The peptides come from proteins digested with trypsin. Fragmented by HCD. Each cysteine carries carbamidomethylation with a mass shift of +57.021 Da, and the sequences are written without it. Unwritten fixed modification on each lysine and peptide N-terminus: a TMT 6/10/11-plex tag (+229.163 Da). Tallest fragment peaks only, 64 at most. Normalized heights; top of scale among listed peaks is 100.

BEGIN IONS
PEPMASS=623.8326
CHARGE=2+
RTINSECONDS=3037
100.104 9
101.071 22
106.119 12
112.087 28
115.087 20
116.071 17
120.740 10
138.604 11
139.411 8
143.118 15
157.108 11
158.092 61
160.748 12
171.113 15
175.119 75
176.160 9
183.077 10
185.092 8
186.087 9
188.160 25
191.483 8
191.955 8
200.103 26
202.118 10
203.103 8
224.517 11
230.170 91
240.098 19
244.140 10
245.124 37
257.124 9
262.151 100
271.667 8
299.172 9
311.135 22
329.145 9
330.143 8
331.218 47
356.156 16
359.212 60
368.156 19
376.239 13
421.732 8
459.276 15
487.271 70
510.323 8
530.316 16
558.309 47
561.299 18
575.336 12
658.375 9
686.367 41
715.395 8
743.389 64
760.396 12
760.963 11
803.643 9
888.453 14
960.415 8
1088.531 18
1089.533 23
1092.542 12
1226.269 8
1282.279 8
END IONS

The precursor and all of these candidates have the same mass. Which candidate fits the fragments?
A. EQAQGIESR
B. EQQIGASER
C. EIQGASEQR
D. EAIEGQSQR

A, peptide EQAQGIESR. The counts of b and y ions that match are 10 for A, 5 for B, 3 for C and 3 for D.

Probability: 99%
Assignments:
- immonium Q, 101.071
- immonium R-NH3, 112.087
- internal-GI-CO, 143.118
- y1-H2O, 157.108
- y1-NH3, 158.092
- internal-GI, 171.113
- y1, 175.119
- internal-QG, 186.087
- internal-QA, 200.103
- whole tag, 230.170
- y2-H2O, 244.140
- y2-NH3, 245.124
- internal-AQG, 257.124
- y2, 262.151
- internal-QGI, 299.172
- a1, 331.218
- b1, 359.212
- a2, 459.276
- b2, 487.271
- a3, 530.316
- b3, 558.309
- y5, 561.299
- a4, 658.375
- b4, 686.367
- a5, 715.395
- b5, 743.389
- y7, 760.396
- y8, 888.453